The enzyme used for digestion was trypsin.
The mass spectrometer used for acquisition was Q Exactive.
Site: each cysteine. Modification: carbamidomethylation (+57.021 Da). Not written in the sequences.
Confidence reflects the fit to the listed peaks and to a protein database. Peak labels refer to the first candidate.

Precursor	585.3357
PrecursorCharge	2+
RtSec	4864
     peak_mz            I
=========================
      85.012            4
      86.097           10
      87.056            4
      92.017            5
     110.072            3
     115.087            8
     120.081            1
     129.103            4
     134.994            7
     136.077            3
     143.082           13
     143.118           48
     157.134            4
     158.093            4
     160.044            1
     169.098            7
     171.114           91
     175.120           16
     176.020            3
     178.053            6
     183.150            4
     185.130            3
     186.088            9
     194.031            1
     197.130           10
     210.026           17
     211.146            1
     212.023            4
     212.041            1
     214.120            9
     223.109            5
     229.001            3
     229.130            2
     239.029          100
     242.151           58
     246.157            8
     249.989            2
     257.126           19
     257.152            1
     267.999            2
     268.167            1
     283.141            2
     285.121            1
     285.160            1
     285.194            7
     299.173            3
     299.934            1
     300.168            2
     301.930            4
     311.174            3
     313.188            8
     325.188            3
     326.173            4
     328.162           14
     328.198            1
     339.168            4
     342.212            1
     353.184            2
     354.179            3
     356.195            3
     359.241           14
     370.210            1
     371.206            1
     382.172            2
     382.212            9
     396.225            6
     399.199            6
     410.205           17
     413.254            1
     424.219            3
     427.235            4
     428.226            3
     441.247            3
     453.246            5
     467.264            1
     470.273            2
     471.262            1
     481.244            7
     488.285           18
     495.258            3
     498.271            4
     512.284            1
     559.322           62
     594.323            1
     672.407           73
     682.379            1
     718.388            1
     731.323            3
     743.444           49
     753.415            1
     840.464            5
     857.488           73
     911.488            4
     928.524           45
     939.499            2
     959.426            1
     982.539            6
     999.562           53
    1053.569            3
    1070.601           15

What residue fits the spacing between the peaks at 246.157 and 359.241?
Subtraction gives 113.084, which matches the residue mass of leucine or isoleucine (L/I) (113.084).

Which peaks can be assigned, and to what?
y1 = 175.120; y2 = 246.157; y3 = 359.241; y4 = 488.285; y5 = 559.322; y6 = 672.407; y7 = 743.444; y8 = 857.488; y9 = 928.524; y10 = 999.562; y11 = 1070.601; b2 = 171.114; b3 = 242.151; b4 = 313.188; b5 = 427.235; b6 = 498.271; y1-NH3 = 158.093; y2-NH3 = 229.130; y3-NH3 = 342.212; y4-H2O = 470.273; y4-NH3 = 471.262; y8-NH3 = 840.464; y10-NH3 = 982.539; y11-NH3 = 1053.569; b5-NH3 = 410.205; b6-NH3 = 481.244; b7-NH3 = 594.323; a2 = 143.118; a4 = 285.194; int. AA-CO = 115.087; int. AA = 143.082; int. AL-CO = 157.134; int. AL = 185.130; int. AN = 186.088; int. AAA = 214.120; int. AAN = 257.126; int. NAL = 299.173; int. AAAN = 328.162; int. ANAL = 370.210; Imm-L/I = 86.097; Imm-N = 87.056

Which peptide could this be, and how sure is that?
{"VAAANALAELAR": "confident"}

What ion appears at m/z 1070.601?
Identity of m/z 1070.601: y11 - the last 11 residues (AAANALAELAR), charge 1+.

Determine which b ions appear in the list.
b2, b3, b4, b5 and b6.

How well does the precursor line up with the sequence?
The calculated m/z equals 585.3355; accordingly, the error equals +0.4 ppm.